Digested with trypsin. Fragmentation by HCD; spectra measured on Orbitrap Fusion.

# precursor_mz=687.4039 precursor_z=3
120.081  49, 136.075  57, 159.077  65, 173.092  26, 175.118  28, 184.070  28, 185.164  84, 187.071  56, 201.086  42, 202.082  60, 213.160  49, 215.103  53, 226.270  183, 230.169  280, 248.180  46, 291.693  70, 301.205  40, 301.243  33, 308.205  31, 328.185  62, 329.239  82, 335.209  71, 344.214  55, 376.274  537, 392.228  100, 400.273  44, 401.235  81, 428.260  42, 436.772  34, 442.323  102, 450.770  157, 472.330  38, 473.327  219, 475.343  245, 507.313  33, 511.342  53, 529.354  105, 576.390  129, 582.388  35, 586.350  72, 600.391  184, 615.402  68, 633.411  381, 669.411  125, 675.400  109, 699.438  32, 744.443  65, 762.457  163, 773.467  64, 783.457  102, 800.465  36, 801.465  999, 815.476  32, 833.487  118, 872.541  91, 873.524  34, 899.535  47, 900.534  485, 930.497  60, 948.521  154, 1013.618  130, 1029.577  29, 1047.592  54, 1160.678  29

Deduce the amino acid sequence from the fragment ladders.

Precursor record: m/z 687.4039 | charge 3+ | neutral mass 2059.190 Da.

y series, C-terminal residue first, counted from water plus a proton (19.018):
y1 376.274: +357.256 = K(+229.16)
y2 475.343: +99.069 = V
y3 576.390: +101.047 = T
y4 633.411: +57.021 = G
y5 762.457: +129.046 = E
y6 833.487: +71.030 = A
y7 948.521: +115.034 = D
y8 1047.592: +99.071 = V
y9 1160.678: +113.086 = L/I
MH+ - last y ion: 899.52 = a gap (residues unknown)

For the b series, read from the N-terminus and start from a proton (1.007):
b1 329.239: +328.232 = V with the terminal +229.16
b2 442.323: +113.084 = L/I
b3 529.354: +87.031 = S
b4 600.391: +71.037 = A
b6 801.465: +201.074 = a gap that could be N + S
b7 900.534: +99.069 = V
b8 1013.618: +113.084 = L/I

What the steps support is [+229.1629]-VLSA[201.074 Da]VLVDAEGTVK[+229.1629]; they leave the rest open. L is written for L/I.

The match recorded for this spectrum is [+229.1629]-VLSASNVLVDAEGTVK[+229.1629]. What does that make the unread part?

201.074 = SN (calculated 201.075)
Whole peptide: calculated 2059.193 Da, measured 2059.190.

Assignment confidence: 99%
Assigned peaks: internal SA 159.077, internal AE-CO 173.092, internal SN-H2O 184.070, internal VL-CO 185.164, internal DA 187.071, internal AE 201.086, internal SN 202.082, internal VL 213.160, internal VD 215.103, tag ion 230.169, a1 301.243, y4-H2O^2 308.205, internal LVD 328.185, b1 329.239, y1 376.274, b2 442.323, y2 475.343, b3-H2O 511.342, b3 529.354, y3 576.390, b4-H2O 582.388, b4 600.391, y4-H2O 615.402, y4 633.411, b5-H2O 669.411, y5-H2O 744.443, y5 762.457, a6 773.467, b6-H2O 783.457, b6 801.465, y6-H2O 815.476, y6 833.487, a7 872.541, b7 900.534, y7-H2O 930.497, y7 948.521, b8 1013.618, y8-H2O 1029.577, y8 1047.592, y9 1160.678